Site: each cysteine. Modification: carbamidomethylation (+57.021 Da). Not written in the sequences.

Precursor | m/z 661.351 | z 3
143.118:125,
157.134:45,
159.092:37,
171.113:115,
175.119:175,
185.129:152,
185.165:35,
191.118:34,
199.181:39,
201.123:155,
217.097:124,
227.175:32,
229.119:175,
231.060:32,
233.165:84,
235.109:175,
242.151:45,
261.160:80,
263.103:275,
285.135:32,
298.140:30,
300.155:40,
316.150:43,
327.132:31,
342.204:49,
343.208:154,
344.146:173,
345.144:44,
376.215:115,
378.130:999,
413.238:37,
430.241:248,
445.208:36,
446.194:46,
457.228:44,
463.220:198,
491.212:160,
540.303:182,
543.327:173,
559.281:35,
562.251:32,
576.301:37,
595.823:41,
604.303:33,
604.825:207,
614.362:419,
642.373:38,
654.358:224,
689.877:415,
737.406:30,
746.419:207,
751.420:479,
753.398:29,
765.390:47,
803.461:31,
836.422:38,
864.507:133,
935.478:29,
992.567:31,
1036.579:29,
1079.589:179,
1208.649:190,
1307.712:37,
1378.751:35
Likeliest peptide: FDDLLAVESQLHALSPAR
How sure: 99%
Modified residues: none
Calculated mass: 1981.0269 Da
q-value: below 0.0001
Protein: 4-hydroxybenzoyl-CoA thioesterase (Pden_0682, A1AZV0)
Organism: Paracoccus denitrificans
Neutral mass: 1981.031 Da
Interpreted peaks:
175.12,y(1)
343.21,y(3)
430.24,y(4)
543.33,y(5)
614.36,y(6)
751.42,y(7)
376.22,y(7)++
864.51,y(8)
992.57,y(9)
1079.59,y(10)
540.30,y(10)++
1208.65,y(11)
604.83,y(11)++
1307.71,y(12)
654.36,y(12)++
1378.75,y(13)
689.88,y(13)++
746.42,y(14)++
263.10,b(2)
378.13,b(3)
491.21,b(4)
604.30,b(5)
595.82,y(11)-H2O++
737.41,y(14)-H2O++
235.11,a(2)
463.22,a(4)
576.30,a(5)
143.12,internal AV-CO
157.13,internal LA-CO
171.11,internal AV
185.13,internal LA
199.18,internal LL-CO
201.12,internal LS
227.18,internal LL
229.12,internal DL
231.06,internal DD
242.15,internal QL
298.14,internal VES-H2O
300.16,internal AVE
316.15,internal VES
327.13,internal ESQ-H2O
342.20,internal DLL
344.15,internal DDL
345.14,internal ESQ
413.24,internal DLLA
457.23,internal DDLL

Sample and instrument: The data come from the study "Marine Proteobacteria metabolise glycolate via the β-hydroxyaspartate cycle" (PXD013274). The biological source of the sample is Paracoccus denitrificans PD1222. The sample: strain: PD1222; material: cells; time: mid-exponential phase; extract: SDS lysate, tryptic peptides (SP3). Protease used: trypsin. Run on Q Exactive.